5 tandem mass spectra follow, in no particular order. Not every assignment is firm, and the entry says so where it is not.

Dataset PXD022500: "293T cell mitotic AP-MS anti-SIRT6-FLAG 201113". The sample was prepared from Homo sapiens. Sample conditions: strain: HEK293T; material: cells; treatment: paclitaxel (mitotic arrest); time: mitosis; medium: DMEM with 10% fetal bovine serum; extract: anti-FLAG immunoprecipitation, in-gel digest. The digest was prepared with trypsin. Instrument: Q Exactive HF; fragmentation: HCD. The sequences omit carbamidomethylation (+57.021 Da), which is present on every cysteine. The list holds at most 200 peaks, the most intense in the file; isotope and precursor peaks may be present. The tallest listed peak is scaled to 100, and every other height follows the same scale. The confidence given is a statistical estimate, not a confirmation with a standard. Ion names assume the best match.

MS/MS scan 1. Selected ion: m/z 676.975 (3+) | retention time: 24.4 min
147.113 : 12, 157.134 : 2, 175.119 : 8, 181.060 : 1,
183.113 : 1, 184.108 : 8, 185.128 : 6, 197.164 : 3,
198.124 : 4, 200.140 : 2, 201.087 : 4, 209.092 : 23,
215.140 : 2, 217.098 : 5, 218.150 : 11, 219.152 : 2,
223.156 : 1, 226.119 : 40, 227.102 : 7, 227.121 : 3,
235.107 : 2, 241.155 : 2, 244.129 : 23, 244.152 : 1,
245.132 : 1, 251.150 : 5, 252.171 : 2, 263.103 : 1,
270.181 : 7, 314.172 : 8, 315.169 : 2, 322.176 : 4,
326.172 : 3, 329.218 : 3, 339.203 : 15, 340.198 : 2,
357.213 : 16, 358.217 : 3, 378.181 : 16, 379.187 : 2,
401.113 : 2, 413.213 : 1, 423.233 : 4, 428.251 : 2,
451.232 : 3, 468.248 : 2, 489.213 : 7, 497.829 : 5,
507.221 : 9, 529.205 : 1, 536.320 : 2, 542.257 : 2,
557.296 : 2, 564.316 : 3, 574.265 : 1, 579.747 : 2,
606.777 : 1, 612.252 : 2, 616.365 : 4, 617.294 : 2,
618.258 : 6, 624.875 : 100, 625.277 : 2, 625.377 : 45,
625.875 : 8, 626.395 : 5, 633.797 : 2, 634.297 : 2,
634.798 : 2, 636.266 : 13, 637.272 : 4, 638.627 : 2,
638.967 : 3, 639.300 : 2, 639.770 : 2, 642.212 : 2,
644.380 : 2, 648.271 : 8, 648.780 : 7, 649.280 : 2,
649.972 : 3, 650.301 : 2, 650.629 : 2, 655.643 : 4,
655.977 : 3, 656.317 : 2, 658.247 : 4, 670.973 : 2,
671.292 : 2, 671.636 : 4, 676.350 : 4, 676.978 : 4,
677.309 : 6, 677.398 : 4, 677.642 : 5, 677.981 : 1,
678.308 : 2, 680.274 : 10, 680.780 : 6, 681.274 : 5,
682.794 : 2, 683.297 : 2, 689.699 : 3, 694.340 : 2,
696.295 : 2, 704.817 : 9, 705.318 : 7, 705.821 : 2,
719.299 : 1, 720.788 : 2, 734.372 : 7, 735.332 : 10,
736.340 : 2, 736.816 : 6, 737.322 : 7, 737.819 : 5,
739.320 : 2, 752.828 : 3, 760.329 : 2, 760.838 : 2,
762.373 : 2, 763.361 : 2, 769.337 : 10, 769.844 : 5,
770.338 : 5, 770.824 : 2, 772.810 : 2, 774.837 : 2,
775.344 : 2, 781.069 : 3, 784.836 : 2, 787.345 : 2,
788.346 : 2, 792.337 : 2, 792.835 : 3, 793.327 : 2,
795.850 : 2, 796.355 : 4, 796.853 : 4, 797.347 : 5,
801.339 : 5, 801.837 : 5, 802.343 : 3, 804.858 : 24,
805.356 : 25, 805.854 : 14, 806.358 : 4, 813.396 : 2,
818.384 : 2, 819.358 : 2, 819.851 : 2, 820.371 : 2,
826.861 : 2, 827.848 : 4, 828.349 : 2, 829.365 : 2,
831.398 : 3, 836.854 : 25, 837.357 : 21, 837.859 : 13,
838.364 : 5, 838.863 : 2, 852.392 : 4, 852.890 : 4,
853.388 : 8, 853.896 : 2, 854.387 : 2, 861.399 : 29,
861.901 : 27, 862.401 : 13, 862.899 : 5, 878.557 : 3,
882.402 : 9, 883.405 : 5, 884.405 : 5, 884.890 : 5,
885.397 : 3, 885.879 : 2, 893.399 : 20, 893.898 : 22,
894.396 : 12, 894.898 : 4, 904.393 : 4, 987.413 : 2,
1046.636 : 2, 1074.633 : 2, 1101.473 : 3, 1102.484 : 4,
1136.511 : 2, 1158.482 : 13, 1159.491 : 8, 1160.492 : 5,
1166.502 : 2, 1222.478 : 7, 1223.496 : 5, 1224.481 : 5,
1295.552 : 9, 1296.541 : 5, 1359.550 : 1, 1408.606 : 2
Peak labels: 147.113 (y1), 200.140 (y2-H2O), 218.150 (y2), 219.152 (y2 M+1), 226.119 (b2-H2O), 227.102 (b2-NH3), 227.121 (b2-H2O M+1), 244.129 (b2), 245.132 (b2 M+1), 314.172 (internal LAE), 329.218 (a3), 339.203 (b3-H2O), 357.213 (b3), 358.217 (b3 M+1), 378.181 (y3), 379.187 (y3 M+1), 428.251 (b4), 451.232 (internal AELH), 489.213 (y4-H2O), 507.221 (y4), 557.296 (b5), 655.643 (precursor-CH4SO^3+), 655.977 (precursor-CH4SO^3+ M+1), 656.317 (precursor-CH4SO^3+ M+2), 658.247 (y5), 670.973 (precursor-H2O^3+), 676.978 (precursor^3+), 677.309 (precursor^3+ M+1), 677.642 (precursor^3+ M+2), 677.981 (precursor^3+ M+3), 680.274 (y11^2+), 680.780 (y11^2+ M+1), 704.817 (y12-CH4SO^2+), 705.318 (y12-CH4SO^2+ M+1), 705.821 (y12-CH4SO^2+ M+2), 736.816 (y12^2+), 737.322 (y12^2+ M+1), 737.819 (y12^2+ M+2), 769.337 (y13-CH4SO^2+), 769.844 (y13-CH4SO^2+ M+1), 792.337 (y13-H2O^2+), 801.339 (y13^2+), 801.837 (y13^2+ M+1), 802.343 (y13^2+ M+2), 804.858 (y14-CH4SO^2+), 805.356 (y14-CH4SO^2+ M+1), 805.854 (y14-CH4SO^2+ M+2), 806.358 (y14-CH4SO^2+ M+3), 827.848 (y14-H2O^2+), 828.349 (y14-H2O^2+ M+1), 836.854 (y14^2+), 837.357 (y14^2+ M+1), 837.859 (y14^2+ M+2), 838.364 (y14^2+ M+3), 861.399 (y15-CH4SO^2+), 861.901 (y15-CH4SO^2+ M+1), 862.401 (y15-CH4SO^2+ M+2), 862.899 (y15-CH4SO^2+ M+3), 884.890 (y15-NH3^2+), 885.397 (y15-NH3^2+ M+1), 893.399 (y15^2+), 893.898 (y15^2+ M+1), 894.396 (y15^2+ M+2), 894.898 (y15^2+ M+3), 904.393 (y7), 1158.482 (y10-CH4SO), 1159.491 (y10-CH4SO M+1), 1160.492 (y10-CH4SO M+2), 1222.478 (y10), 1295.552 (y11-CH4SO), 1359.550 (y11)
Peptide: DKLAELHGNM[Oxidation]FVEECAK, carrying a sodium ion in place of a proton (+21.982 Da) at an undetermined site (confidence 90%)
Protein: NAD-dependent protein deacylase sirtuin-6 (SIRT6, Q8N6T7); Protein positions: 127-143

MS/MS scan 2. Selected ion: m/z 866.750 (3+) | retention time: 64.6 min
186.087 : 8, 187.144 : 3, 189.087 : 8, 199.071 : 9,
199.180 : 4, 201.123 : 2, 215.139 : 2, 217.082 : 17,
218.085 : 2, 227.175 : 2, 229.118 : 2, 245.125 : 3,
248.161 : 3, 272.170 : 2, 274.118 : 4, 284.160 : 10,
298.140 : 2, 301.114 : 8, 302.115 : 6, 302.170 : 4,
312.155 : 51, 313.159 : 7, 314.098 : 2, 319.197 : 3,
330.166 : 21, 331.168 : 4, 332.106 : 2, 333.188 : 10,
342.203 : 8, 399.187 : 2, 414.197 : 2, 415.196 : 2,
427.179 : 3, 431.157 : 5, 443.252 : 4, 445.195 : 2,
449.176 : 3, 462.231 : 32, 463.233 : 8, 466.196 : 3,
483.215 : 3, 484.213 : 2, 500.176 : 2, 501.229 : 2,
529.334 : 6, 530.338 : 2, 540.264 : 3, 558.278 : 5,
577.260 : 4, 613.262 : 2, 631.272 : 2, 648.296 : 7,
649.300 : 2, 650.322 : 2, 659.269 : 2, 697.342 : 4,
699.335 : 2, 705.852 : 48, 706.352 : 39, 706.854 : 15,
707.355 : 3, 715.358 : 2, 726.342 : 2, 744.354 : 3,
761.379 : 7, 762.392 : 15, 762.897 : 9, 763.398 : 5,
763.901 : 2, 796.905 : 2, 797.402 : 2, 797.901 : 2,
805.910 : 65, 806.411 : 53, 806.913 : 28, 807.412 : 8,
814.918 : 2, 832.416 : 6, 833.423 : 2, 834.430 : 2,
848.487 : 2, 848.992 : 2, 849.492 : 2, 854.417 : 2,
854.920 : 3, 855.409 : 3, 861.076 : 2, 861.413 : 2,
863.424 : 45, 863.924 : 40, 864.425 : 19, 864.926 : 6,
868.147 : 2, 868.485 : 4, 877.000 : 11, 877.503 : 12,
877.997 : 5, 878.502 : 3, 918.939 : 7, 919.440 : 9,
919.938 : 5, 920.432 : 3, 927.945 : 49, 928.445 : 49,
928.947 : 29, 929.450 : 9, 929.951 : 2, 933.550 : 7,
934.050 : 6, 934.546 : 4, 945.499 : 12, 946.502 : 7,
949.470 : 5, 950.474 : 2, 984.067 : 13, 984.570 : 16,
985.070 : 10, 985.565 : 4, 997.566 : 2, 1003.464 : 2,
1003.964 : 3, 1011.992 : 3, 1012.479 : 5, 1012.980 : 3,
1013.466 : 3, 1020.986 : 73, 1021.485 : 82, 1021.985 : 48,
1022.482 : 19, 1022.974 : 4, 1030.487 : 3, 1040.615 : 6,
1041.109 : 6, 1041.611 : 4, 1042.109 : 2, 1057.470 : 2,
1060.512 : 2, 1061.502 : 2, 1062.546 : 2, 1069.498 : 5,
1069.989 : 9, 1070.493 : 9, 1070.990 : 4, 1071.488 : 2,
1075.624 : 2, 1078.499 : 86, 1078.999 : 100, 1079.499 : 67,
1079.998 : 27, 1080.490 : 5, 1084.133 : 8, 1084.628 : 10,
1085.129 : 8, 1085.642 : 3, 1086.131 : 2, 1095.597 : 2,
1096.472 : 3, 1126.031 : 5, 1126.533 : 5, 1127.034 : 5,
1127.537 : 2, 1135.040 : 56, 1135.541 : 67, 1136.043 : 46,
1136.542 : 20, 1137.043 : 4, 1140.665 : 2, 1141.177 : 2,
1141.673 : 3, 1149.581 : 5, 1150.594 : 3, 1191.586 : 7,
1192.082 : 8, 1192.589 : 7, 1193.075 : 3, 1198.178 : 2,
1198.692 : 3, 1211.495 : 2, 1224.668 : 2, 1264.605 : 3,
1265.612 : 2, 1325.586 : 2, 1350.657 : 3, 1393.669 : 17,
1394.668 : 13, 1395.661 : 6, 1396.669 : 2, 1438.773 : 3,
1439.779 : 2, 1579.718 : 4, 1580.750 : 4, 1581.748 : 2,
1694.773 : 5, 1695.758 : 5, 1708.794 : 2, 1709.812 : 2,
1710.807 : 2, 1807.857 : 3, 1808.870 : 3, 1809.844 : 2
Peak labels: 187.144 (internal TI-CO), 189.087 (a2), 199.071 (b2-H2O), 199.180 (internal IL-CO), 201.123 (internal SL), 215.139 (internal TI), 217.082 (b2), 218.085 (b2 M+1), 227.175 (internal IL), 229.118 (internal LD), 245.125 (y2-NH3), 274.118 (internal DW-CO), 302.115 (internal DW), 302.170 (a3), 312.155 (b3-H2O), 313.159 (b3-H2O M+1), 314.098 (internal EDS-H2O), 330.166 (b3), 331.168 (b3 M+1), 332.106 (internal EDS), 333.188 (y3), 342.203 (internal ILD), 415.196 (internal LDW), 431.157 (internal DWE), 443.252 (b4), 445.195 (internal EDSL), 462.231 (y4), 463.233 (y4 M+1), 540.264 (b5-H2O), 558.278 (b5), 577.260 (y5), 631.272 (y6-NH3), 648.296 (y6), 649.300 (y6 M+1), 650.322 (internal PD[Dehydrated]RDLA), 697.342 (y13-NH3^2+), 705.852 (y13^2+), 706.352 (y13^2+ M+1), 706.854 (y13^2+ M+2), 707.355 (y13^2+ M+3), 726.342 (b6-H2O), 744.354 (b6), 761.379 (y7), 762.392 (y14^2+), 762.897 (y14^2+ M+1), 763.398 (y14^2+ M+2), 763.901 (y14^2+ M+3), 796.905 (y15-H2O^2+), 797.402 (y15-H2O^2+ M+1), 797.901 (y15-H2O^2+ M+2), 805.910 (y15^2+), 806.411 (y15^2+ M+1), 806.913 (y15^2+ M+2), 807.412 (y15^2+ M+3), 832.416 (y8), 833.423 (y8 M+1), 834.430 (y8 M+2), 854.417 (y16-H2O^2+), 861.076 (precursor-NH3^3+), 861.413 (precursor-NH3^3+ M+1), 863.424 (y16^2+), 863.924 (y16^2+ M+1), 864.425 (y16^2+ M+2), 864.926 (y16^2+ M+3), 918.939 (y17-H2O^2+), 919.440 (y17-H2O^2+ M+1), 919.938 (y17-H2O^2+ M+2), 920.432 (y17-H2O^2+ M+3), 927.945 (y17^2+), 928.445 (y17^2+ M+1), 928.947 (y17^2+ M+2), 929.450 (y17^2+ M+3), 945.499 (y9), 946.502 (y9 M+1), 1012.479 (y18-NH3^2+), 1012.980 (y18-NH3^2+ M+1), 1020.986 (y18^2+), 1021.485 (y18^2+ M+1), 1021.985 (y18^2+ M+2), 1022.482 (y18^2+ M+3), 1069.498 (y19-H2O^2+), 1069.989 (y19-NH3^2+), 1070.493 (y19-NH3^2+ M+1), 1070.990 (y19-NH3^2+ M+2), 1071.488 (y19-NH3^2+ M+3), 1078.499 (y19^2+), 1078.999 (y19^2+ M+1), 1079.499 (y19^2+ M+2), 1079.998 (y19^2+ M+3), 1126.031 (y20-H2O^2+), 1126.533 (y20-H2O^2+ M+1), 1127.034 (y20-H2O^2+ M+2), 1127.537 (y20-H2O^2+ M+3), 1135.040 (y20^2+), 1135.541 (y20^2+ M+1), 1136.043 (y20^2+ M+2), 1136.542 (y20^2+ M+3), 1191.586 (y21^2+), 1192.082 (y21^2+ M+1), 1192.589 (y21^2+ M+2), 1393.669 (y13-NH3), 1394.668 (y13-NH3 M+1), 1395.661 (y13-NH3 M+2), 1396.669 (y13-NH3 M+3)
Peptide: DTILDWEDSLPD[Dehydrated]RDLALADEASR (confidence 65%) or DTILDWEDSLPDRD[Dehydrated]LALADEASR (confidence 20%) or another sequence or form (confidence 15%)
Same sequence; the site is what is uncertain.
Protein: NAD-dependent protein deacylase sirtuin-6 (SIRT6, Q8N6T7); Protein positions: 183-205

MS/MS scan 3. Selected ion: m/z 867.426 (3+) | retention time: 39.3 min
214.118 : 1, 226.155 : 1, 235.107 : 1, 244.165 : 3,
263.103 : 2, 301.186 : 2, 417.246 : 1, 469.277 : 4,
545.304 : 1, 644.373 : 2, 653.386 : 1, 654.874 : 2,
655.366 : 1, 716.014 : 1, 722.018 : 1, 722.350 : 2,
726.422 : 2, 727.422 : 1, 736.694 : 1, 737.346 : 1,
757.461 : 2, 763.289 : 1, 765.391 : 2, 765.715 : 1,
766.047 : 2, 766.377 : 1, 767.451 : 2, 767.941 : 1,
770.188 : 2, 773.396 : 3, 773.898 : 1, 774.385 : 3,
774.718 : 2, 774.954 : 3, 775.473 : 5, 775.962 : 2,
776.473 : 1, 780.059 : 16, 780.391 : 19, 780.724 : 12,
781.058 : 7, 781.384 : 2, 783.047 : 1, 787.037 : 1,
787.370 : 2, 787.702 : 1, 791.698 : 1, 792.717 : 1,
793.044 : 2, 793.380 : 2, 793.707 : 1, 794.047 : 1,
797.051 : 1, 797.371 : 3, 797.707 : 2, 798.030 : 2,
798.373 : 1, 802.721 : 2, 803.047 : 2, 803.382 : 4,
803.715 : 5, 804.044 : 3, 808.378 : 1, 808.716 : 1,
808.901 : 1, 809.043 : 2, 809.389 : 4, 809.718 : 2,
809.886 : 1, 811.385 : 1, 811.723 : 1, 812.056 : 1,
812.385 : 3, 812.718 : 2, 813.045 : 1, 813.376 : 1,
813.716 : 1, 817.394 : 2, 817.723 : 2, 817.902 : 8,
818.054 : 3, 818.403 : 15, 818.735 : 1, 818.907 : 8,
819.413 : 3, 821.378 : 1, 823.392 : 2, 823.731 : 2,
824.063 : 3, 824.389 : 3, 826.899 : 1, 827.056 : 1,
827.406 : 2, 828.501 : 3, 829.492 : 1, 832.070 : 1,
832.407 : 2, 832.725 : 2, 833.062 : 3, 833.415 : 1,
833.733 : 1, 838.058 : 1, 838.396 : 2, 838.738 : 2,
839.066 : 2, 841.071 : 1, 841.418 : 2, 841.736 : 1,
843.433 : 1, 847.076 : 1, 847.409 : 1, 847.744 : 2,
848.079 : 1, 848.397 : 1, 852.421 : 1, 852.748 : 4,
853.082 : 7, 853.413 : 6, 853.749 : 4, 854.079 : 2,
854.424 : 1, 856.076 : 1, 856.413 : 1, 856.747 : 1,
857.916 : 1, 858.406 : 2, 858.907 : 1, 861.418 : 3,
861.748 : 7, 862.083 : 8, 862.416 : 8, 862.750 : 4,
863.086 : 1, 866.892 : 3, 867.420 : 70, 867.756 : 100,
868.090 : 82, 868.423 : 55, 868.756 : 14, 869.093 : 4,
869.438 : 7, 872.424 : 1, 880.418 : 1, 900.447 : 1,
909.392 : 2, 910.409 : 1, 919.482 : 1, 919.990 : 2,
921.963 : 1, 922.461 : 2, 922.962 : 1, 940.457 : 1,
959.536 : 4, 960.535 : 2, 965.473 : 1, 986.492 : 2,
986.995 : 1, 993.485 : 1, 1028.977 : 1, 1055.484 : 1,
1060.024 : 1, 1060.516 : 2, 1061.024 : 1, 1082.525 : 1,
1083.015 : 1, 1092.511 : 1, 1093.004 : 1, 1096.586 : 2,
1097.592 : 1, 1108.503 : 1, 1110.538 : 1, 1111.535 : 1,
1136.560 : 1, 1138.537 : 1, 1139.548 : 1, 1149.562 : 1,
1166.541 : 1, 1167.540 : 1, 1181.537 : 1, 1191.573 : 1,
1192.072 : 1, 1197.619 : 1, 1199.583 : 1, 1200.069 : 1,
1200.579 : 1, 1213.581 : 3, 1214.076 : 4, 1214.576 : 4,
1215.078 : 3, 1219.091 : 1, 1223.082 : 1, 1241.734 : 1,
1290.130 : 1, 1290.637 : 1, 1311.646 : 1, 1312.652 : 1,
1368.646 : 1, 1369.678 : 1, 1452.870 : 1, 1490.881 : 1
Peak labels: 235.107 (a2), 263.103 (b2), 417.246 (y3), 545.304 (y4), 644.373 (y5), 757.461 (y6), 763.289 (b6), 780.059 (y20^3+), 780.391 (y20^3+ M+1), 780.724 (y20^3+ M+2), 781.058 (y20^3+ M+3), 818.403 (y21^3+), 818.735 (y21^3+ M+1), 821.378 (b14^2+), 828.501 (y7), 861.418 (precursor-H2O^3+), 861.748 (precursor-NH3^3+), 862.083 (precursor-NH3^3+ M+1), 862.416 (precursor-NH3^3+ M+2), 862.750 (precursor-NH3^3+ M+3), 867.420 (precursor^3+), 867.756 (precursor^3+ M+1), 868.090 (precursor^3+ M+2), 868.423 (precursor^3+ M+3), 919.482 (y16^2+), 919.990 (y16^2+ M+1), 959.536 (y8), 960.535 (y8 M+1), 986.492 (y17-NH3^2+), 986.995 (y17-NH3^2+ M+1), 1060.024 (y18-NH3^2+), 1092.511 (b19^2+), 1093.004 (b19^2+ M+1), 1096.586 (y9), 1097.592 (y9 M+1), 1110.538 (y19-NH3^2+), 1197.619 (y10), 1213.581 (b21^2+), 1214.076 (b21^2+ M+1), 1214.576 (b21^2+ M+2), 1215.078 (b21^2+ M+3)
Peptide: FDTTFESARPTQTHMALVQLER plus a sodium ion in place of a proton (+21.982 Da), site not determined (confidence 90%)
Protein: NAD-dependent protein deacylase sirtuin-6 (SIRT6, Q8N6T7); Protein positions: 82-103

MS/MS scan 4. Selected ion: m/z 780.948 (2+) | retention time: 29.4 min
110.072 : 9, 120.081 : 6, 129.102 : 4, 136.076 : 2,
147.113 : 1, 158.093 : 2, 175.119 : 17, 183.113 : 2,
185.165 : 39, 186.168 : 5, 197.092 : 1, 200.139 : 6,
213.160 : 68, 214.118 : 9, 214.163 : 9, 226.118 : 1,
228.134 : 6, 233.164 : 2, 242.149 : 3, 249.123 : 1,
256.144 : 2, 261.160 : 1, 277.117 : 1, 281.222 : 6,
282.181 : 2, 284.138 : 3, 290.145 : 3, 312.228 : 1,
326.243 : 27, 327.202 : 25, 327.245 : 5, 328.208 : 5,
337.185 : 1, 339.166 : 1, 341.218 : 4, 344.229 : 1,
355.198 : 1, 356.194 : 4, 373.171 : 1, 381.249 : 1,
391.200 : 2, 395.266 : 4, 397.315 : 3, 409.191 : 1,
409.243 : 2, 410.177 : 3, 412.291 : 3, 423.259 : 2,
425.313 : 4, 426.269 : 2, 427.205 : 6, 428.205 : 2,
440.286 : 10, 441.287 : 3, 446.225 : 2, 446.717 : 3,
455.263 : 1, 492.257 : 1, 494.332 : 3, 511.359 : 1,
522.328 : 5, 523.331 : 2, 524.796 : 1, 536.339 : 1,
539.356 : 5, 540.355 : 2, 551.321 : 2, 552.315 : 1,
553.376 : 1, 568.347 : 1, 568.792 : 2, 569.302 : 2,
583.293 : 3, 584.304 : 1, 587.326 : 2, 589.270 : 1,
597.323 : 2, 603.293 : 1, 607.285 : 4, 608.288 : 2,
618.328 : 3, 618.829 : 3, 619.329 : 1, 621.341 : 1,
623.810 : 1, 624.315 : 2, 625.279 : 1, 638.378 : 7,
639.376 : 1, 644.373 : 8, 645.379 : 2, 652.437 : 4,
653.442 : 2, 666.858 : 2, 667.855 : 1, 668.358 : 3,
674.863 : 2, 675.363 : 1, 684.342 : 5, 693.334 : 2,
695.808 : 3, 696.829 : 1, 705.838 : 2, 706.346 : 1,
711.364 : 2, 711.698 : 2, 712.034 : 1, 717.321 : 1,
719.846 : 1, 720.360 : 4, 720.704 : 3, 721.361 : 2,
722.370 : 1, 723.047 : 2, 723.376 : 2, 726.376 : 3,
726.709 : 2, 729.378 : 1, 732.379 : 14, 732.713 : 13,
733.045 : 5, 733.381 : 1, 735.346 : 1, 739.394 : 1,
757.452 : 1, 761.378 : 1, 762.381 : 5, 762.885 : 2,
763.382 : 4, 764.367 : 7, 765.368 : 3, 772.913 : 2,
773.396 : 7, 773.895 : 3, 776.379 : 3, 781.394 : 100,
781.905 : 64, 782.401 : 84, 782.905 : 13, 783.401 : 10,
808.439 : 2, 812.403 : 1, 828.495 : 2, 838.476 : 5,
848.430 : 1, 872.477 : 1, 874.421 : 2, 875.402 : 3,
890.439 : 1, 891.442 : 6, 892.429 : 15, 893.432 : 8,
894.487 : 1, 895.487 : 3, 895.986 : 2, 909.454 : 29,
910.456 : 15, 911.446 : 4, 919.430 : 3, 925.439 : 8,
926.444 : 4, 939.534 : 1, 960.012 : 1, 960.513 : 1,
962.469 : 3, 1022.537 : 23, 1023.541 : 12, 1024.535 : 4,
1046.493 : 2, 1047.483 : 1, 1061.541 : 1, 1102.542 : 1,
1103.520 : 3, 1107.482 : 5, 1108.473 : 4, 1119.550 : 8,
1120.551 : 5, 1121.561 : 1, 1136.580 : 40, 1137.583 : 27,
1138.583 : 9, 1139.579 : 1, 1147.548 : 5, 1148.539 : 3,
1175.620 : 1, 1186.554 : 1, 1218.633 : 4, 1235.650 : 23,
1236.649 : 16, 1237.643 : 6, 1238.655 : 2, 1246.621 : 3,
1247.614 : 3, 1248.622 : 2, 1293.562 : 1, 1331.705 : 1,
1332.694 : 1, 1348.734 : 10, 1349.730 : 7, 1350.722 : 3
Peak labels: 110.072 (Imm-H), 158.093 (y1-NH3), 175.119 (y1), 185.165 (a2), 186.168 (a2 M+1), 200.139 (internal NL-CO), 213.160 (b2), 214.118 (internal VN), 214.163 (b2 M+1), 226.118 (internal QP), 228.134 (internal NL), 242.149 (internal LQ), 290.145 (y2), 312.228 (internal VIV), 326.243 (b3), 327.202 (internal IVN), 327.245 (b3 M+1), 328.208 (internal IVN M+1), 337.185 (internal PTK[Formyl]-H2O), 355.198 (internal PTK[Formyl]), 356.194 (internal NLQ), 391.200 (y6^2+), 397.315 (a4), 409.191 (y3-H2O), 410.177 (y3-NH3), 425.313 (b4), 426.269 (internal VIVN), 427.205 (y3), 428.205 (y3 M+1), 440.286 (internal IVNL), 441.287 (internal IVNL M+1), 446.225 (y7-H2O^2+), 446.717 (y7-NH3^2+), 455.263 (internal VNLQ), 492.257 (internal PTK[Formyl]H), 511.359 (a5), 522.328 (b5-NH3), 523.331 (b5-NH3 M+1), 539.356 (b5), 540.355 (b5 M+1), 568.792 (y9^2+), 583.293 (y4), 607.285 (internal PTK[Formyl]HD), 608.288 (internal PTK[Formyl]HD M+1), 618.328 (y10^2+), 618.829 (y10^2+ M+1), 619.329 (y10^2+ M+2), 652.437 (b6), 653.442 (b6 M+1), 674.863 (y11^2+), 675.363 (y11^2+ M+1), 684.342 (y5), 764.367 (y6-NH3), 765.368 (y6-NH3 M+1), 891.442 (y7-H2O), 892.429 (y7-NH3), 893.432 (y7-NH3 M+1), 909.454 (y7), 910.456 (y7 M+1), 1022.537 (y8), 1023.541 (y8 M+1), 1119.550 (y9-NH3), 1120.551 (y9-NH3 M+1), 1121.561 (y9-NH3 M+2), 1136.580 (y9), 1137.583 (y9 M+1), 1138.583 (y9 M+2), 1139.579 (y9 M+3), 1235.650 (y10), 1236.649 (y10 M+1), 1237.643 (y10 M+2), 1238.655 (y10 M+3), 1331.705 (y11-NH3), 1348.734 (y11), 1349.730 (y11 M+1), 1350.722 (y11 M+2)
Peptide: LVIVNLQPTK[Formyl]HDR (confidence 90%)
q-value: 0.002; Protein: NAD-dependent protein deacylase sirtuin-6 (SIRT6, Q8N6T7); Protein positions: 236-248

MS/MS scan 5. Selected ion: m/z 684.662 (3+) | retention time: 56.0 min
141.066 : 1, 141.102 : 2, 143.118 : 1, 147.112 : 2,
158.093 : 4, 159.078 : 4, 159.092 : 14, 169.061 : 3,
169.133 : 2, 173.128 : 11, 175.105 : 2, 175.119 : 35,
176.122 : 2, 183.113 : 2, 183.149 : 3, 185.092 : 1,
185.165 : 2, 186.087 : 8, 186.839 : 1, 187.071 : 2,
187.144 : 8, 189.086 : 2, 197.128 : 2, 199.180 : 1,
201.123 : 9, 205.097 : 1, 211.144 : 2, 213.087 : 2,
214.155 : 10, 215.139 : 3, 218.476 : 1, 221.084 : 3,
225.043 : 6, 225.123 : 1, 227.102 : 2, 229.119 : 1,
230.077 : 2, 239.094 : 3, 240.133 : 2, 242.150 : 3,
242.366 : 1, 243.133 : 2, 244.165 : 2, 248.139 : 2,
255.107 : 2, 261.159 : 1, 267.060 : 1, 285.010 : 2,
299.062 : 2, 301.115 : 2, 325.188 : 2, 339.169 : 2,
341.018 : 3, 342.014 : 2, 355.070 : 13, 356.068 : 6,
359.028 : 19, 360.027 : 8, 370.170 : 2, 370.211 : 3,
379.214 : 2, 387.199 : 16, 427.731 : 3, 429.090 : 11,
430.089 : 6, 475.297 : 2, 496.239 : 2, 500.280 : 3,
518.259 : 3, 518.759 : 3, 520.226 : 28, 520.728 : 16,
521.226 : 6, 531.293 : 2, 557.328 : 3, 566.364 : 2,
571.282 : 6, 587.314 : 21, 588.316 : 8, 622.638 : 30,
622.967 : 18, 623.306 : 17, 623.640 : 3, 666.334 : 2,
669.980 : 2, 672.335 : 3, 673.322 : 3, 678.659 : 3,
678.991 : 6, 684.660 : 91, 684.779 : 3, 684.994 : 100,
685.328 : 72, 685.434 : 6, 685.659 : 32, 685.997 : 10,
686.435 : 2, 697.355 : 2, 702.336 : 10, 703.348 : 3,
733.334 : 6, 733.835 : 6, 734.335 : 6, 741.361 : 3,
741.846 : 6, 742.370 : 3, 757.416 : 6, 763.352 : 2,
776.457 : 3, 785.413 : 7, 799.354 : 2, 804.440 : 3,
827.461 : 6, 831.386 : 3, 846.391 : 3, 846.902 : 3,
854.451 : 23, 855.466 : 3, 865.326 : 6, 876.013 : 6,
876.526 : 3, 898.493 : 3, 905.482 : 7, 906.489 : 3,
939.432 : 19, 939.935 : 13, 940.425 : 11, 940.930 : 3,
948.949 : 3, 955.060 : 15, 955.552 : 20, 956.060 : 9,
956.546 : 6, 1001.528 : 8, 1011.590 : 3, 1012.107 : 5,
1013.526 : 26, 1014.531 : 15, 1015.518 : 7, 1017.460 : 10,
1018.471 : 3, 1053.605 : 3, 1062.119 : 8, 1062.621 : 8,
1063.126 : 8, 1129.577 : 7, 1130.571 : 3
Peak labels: 158.093 (y1-NH3), 159.078 (a2), 159.092 (Imm-W), 169.061 (b2-H2O), 175.119 (y1), 176.122 (y1 M+1), 187.071 (b2), 370.170 (y3-NH3), 387.199 (y3), 500.280 (y4), 518.259 (b9^2+), 518.759 (b9^2+ M+1), 571.282 (b5), 587.314 (y5), 588.316 (y5 M+1), 622.638 (y15^3+), 622.967 (y15^3+ M+1), 623.306 (y15^3+ M+2), 623.640 (y15^3+ M+3), 672.335 (b6), 678.659 (precursor-H2O^3+), 678.991 (precursor-NH3^3+), 684.660 (precursor^3+), 684.994 (precursor^3+ M+1), 685.328 (precursor^3+ M+2), 685.659 (precursor^3+ M+3), 702.336 (y6), 733.334 (b12^2+), 733.835 (b12^2+ M+1), 734.335 (b12^2+ M+2), 757.416 (a7), 785.413 (b7), 831.386 (y7), 898.493 (b8), 939.432 (b16^2+), 939.935 (b16^2+ M+1), 1017.460 (y8), 1018.471 (y8 M+1)
Peptide: GELRDTILDWEDSLPDR with a sodium ion in place of a proton (+21.982 Da) (unlocalised) (confidence 90%)
Protein: NAD-dependent protein deacylase sirtuin-6 (SIRT6, Q8N6T7); Protein positions: 179-195